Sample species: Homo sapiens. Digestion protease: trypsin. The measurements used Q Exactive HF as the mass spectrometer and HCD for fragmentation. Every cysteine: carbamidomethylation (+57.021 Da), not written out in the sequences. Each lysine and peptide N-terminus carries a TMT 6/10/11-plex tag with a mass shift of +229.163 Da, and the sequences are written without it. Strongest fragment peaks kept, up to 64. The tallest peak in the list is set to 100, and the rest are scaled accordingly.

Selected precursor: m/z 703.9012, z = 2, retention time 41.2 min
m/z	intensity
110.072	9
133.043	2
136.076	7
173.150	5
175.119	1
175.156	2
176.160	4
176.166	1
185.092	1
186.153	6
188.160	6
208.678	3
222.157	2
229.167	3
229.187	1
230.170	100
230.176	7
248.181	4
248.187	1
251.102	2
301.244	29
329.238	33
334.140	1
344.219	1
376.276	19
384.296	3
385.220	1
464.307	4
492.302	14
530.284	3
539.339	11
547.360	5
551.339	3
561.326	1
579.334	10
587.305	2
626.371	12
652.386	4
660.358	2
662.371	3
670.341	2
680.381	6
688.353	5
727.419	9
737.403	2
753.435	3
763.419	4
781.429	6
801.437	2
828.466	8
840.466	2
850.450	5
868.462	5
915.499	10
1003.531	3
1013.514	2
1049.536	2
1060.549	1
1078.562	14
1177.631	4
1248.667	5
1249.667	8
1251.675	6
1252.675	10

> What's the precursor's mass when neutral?
Computed: 1405.788 Da. Method: (m/z − 1.00728) × 2.

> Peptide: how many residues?
Peptide length = 8 residues.

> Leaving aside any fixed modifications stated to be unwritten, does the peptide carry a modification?
None to report.

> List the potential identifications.
VYSTTSYK [0.99]

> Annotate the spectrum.
y1: 376.276
y2: 539.339
y3: 626.371
y4: 727.419
y5: 828.466
y6: 915.499
y7: 1078.562
b1: 329.238
b2: 492.302
b3: 579.334
b4: 680.381
b5: 781.429
b6: 868.462
y7-H2O: 1060.549
b3-H2O: 561.326
b4-H2O: 662.371
b5-H2O: 763.419
b6-H2O: 850.450
b7-H2O: 1013.514
a1: 301.244
a2: 464.307
a3: 551.339
a4: 652.386
a5: 753.435
a6: 840.466
int(YS): 251.102
immonium Y: 136.076
tag ion: 230.170

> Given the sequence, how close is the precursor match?
The theoretical m/z is 703.9002, which gives an error of +1.4 ppm.

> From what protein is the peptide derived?
U3 small nucleolar RNA-associated protein 15 homolog (UTP15, Q8TED0), residues 274 to 281.

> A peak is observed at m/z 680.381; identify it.
The peak at m/z 680.381 is the ion b4, which here means the first 4 residues (VYST), charge 1+.

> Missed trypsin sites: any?
Zero missed sites.